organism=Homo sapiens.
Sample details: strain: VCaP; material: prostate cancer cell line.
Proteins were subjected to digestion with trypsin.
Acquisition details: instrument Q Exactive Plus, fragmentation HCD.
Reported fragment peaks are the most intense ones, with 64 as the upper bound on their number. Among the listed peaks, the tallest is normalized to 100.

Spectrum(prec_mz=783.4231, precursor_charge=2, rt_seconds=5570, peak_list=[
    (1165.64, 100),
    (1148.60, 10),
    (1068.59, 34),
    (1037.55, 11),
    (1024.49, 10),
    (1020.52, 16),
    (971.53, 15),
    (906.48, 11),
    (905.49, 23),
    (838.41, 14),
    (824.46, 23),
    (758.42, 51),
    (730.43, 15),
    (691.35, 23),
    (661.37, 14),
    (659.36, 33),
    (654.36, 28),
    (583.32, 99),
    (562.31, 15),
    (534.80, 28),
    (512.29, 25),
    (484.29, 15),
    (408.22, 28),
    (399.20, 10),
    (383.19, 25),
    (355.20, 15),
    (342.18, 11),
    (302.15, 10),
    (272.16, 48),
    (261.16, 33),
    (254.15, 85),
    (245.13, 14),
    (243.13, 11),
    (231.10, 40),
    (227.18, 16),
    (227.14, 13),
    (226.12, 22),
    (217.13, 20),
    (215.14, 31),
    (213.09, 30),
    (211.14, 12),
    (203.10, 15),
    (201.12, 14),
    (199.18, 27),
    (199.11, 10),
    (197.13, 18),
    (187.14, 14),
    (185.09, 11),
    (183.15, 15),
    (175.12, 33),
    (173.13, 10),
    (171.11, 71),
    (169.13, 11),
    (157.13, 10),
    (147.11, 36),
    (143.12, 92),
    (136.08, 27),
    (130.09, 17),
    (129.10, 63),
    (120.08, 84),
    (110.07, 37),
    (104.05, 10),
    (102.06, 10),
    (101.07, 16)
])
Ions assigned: 102.06 -> imm. E; 120.08 -> imm. F; 129.10 -> y1-18; 130.09 -> y1-17; 143.12 -> a2; 147.11 -> y1; 171.11 -> b2; 187.14 -> IT-28 internal; 197.13 -> IT-18 internal; 203.10 -> TE-28 internal; 213.09 -> TE-18 internal; 215.14 -> IT internal; 217.13 -> PF-28 internal; 231.10 -> TE internal; 245.13 -> PF internal; 254.15 -> b3-18; 261.16 -> y2; 272.16 -> b3; 302.15 -> PFG internal; 342.18 -> PPF internal; 383.19 -> b4-18; 399.20 -> PPFG internal; 408.22 -> y3; 512.29 -> PPFGI internal; 534.80 -> y9^2+; 583.32 -> y10^2+; 654.36 -> y5; 659.36 -> PPFGIF internal; 661.37 -> PFGIFV internal; 824.46 -> y7; 971.53 -> y8; 1068.59 -> y9; 1148.60 -> y10-17; 1165.64 -> y10
Leading candidate: GITEPPFGIFVFNK 98%
Modifications: none | Precursor error: +1.7 ppm | Species: Homo sapiens | Precursor neutral mass: 1564.832 Da | Order not fixed by the main ion series: G1-I2, G8-I9, F10-V11